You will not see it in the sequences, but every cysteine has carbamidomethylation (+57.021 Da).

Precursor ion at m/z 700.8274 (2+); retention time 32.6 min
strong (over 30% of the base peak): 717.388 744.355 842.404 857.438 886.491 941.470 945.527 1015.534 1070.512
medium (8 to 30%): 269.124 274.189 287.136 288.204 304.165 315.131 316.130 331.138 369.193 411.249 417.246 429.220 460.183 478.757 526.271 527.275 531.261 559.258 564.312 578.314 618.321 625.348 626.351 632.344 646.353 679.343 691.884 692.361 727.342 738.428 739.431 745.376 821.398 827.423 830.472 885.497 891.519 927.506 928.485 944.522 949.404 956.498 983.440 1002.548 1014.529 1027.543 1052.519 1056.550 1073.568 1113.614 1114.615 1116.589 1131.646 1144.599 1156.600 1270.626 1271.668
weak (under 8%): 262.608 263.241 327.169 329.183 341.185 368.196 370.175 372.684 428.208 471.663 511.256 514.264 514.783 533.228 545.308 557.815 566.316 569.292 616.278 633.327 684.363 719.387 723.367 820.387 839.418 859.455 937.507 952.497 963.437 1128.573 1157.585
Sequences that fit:
1. SGWEVYDFELR [99%]
Modified residues: none | Molecular formula: C65H89N15O20 | Monoisotopic mass: 1399.6408 Da | Cleavages seen: 7 of 10 | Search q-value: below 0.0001 | Protein's organism: Myxococcus xanthus | Observed mass: 1399.640 Da | Stretches of unproven order: S1-W3, L10-R11
Peak assignments: 288.204 (y2), 331.138 (b3), 417.246 (y3), 460.183 (b4), 559.258 (b5), 564.312 (y4), 679.343 (y5), 842.404 (y6), 941.470 (y7), 1052.519 (y8-H2O), 1070.512 (y8)

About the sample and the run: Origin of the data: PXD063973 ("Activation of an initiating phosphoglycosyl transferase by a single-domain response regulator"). Sample from Myxococcus xanthus DK 1622. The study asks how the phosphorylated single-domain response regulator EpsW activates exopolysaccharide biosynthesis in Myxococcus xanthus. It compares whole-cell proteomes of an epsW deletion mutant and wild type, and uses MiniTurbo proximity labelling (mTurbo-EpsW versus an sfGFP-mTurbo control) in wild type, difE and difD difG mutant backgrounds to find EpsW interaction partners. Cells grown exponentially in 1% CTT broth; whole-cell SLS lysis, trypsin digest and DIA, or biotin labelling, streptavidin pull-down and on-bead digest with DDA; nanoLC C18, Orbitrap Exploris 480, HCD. Enzyme used for proteolysis: trypsin. Instrument: Orbitrap Exploris 480; fragmentation: HCD.